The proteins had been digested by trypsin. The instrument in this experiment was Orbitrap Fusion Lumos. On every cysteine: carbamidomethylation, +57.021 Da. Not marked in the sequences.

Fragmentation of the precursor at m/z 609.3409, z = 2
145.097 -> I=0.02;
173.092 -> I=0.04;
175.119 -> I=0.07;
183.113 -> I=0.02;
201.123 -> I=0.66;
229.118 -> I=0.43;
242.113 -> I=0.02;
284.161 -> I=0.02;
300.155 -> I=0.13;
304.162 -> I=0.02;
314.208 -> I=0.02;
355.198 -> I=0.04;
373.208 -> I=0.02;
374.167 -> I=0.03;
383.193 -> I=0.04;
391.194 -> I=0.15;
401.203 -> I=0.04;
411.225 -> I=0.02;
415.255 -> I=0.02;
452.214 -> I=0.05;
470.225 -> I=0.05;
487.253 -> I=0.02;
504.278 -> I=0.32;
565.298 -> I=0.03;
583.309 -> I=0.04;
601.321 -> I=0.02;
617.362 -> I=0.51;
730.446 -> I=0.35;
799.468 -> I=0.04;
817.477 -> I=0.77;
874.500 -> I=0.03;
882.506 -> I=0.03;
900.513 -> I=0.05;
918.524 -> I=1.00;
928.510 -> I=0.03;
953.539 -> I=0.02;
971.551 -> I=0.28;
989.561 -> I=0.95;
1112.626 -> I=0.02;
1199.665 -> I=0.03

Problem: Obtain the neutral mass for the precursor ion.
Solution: 1216.667 Da, found by subtracting 1.00728 from the m/z and multiplying the difference by 2.

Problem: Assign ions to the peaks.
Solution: 145.097 internal AT-28 | 173.092 internal AT | 175.119 y1 | 201.123 a2 | 229.118 b2 | 300.155 b3 | 304.162 y2 | 314.208 internal SLI | 373.208 a4 | 374.167 y3-17 | 383.193 b4-18 | 391.194 y3 | 401.203 b4 | 415.255 internal TSLI | 470.225 b5-18 | 487.253 y4-17 | 504.278 y4 | 583.309 b6-18 | 601.321 b6 | 617.362 y5 | 730.446 y6 | 799.468 y7-18 | 817.477 y7 | 900.513 y8-18 | 918.524 y8 | 971.551 y9-18 | 989.561 y9

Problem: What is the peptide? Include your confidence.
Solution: DLATSLIISER (prob. 0.99)

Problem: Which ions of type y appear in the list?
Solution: y1, y2, y3, y4, y5, y6, y7, y8 and y9.

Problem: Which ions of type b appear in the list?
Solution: b2, b3, b4 and b6.